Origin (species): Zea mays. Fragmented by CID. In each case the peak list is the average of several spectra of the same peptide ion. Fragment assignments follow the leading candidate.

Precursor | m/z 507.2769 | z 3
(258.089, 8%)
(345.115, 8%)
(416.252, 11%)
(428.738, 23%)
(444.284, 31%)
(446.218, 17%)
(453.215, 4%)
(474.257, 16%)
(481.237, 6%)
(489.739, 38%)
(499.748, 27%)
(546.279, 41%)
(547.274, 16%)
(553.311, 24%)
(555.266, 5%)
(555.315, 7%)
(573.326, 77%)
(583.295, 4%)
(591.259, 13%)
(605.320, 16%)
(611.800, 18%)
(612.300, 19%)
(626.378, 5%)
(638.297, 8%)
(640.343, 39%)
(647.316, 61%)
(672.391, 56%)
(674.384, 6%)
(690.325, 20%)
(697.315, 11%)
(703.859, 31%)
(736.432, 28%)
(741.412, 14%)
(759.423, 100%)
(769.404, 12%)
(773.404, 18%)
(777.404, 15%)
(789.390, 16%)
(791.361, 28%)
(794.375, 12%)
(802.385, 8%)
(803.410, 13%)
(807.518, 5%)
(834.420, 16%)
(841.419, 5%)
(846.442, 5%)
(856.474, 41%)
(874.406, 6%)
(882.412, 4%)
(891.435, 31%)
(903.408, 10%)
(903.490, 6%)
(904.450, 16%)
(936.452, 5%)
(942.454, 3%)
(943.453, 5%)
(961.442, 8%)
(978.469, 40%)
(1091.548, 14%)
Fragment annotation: 416.252 y4, 553.311 y5 +H, 640.343 y6 +S, 777.404 y7 +H, 834.420 y8 +G, 891.435 y9 +G, 446.218 y9²⁺, 978.469 y10 +S, 489.739 y10²⁺, 1091.548 y11 +L, 546.279 y11²⁺, 611.800 y12²⁺ +M, 647.316 y13²⁺ +A, 703.859 y14²⁺ +L, 874.406 y9-NH3, 961.442 y10-NH3, 612.300 y12²⁺ iso1
Call: ILAMLSGGHSHGIAR
Match confidence: almost certain, 99%
PTMs: none
Theoretical neutral mass: 1518.8089 Da
Share of listed intensity explained: 37%
Order not fixed by the main ion series: G12-R15